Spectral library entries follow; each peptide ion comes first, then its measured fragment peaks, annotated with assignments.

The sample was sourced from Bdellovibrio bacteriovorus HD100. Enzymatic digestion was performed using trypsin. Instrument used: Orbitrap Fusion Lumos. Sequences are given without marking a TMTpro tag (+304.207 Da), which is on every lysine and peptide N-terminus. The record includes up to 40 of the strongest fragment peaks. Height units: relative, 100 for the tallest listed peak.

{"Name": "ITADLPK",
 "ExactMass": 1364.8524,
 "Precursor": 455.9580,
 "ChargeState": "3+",
 "mz": [818.491, 790.497, 705.409, 704.406, 633.424, 590.382, 572.372, 562.387, 548.372, 547.370, 519.346, 501.335, 475.319, 461.302, 451.319, 450.317, 418.298, 391.245, 390.303, 388.287, 388.237, 305.214, 288.118, 286.690, 274.689, 274.189, 251.171, 233.178, 230.170, 226.822, 201.123],
 "i": [5, 3, 100, 3, 2, 11, 2, 2, 71, 2, 13, 7, 1, 1, 55, 2, 25, 1, 7, 4, 2, 7, 4, 2, 51, 2, 2, 2, 3, 7, 1],
 "ion": ["b5", "a5", "b4", "", "", "b3", "b3-18", "a3", "y2", "", "b2", "b2-18", "", "", "y1", "", "b1", "", "a1", "", "", "whole tag", "internal TAD", "", "y2^2+", "", "", "", "", "", ""]}
Conf.: high